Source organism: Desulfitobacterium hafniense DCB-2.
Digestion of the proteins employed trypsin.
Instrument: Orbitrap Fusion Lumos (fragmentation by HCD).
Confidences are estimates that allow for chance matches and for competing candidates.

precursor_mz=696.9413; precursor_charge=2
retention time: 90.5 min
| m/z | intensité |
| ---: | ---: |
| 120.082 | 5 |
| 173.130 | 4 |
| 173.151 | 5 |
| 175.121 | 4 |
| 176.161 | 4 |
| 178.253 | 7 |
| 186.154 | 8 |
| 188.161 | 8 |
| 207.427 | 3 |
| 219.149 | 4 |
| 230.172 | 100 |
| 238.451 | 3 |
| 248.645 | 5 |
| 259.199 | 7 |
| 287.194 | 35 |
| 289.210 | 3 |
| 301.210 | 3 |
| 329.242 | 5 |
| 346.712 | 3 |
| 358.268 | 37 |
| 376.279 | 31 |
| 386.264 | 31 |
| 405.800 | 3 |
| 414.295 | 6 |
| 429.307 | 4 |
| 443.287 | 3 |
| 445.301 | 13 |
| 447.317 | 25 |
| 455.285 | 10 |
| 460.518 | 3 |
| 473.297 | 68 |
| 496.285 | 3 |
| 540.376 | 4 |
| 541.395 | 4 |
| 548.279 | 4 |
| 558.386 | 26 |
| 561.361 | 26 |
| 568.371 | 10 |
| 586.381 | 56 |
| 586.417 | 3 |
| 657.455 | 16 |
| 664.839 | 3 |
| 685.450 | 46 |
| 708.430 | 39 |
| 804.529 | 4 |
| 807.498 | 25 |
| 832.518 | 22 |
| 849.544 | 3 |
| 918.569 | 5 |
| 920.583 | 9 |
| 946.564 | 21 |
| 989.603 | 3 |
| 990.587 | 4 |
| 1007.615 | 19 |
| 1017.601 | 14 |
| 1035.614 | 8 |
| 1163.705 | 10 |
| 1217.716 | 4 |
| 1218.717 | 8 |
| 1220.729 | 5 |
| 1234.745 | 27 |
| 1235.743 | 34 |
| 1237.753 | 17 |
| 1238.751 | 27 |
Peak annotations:
376.279: y1
447.317: y2
561.361: y3
708.430: y4
807.498: y5
920.583: y6
1007.615: y7
287.194: b1
386.264: b2
473.297: b3
586.381: b4
685.450: b5
832.518: b6
946.564: b7
1017.601: b8
429.307: y2-H2O
989.603: y7-H2O
990.587: y7-NH3
455.285: b3-H2O
568.371: b4-H2O
259.199: a1
358.268: a2
445.301: a3
558.386: a4
657.455: a5
804.529: a6
918.569: a7
120.082: immonium F
230.172: cleaved tag
Sequence: (+229.16)-GVSIVFNAK(+229.16)
Certainty: confident
Elemental formula: C59[13C]8H111N13[15N]2O16
Precursor error: +9.9 ppm
Explained intensity: 74%
Bond coverage: 8 of 8
From protein: Gamma-glutamyl phosphate reductase (proA, B8FUB6)
Protein's organism: Desulfitobacterium hafniense
Observed mass: 1391.868 Da
Order not fixed by the main ion series: none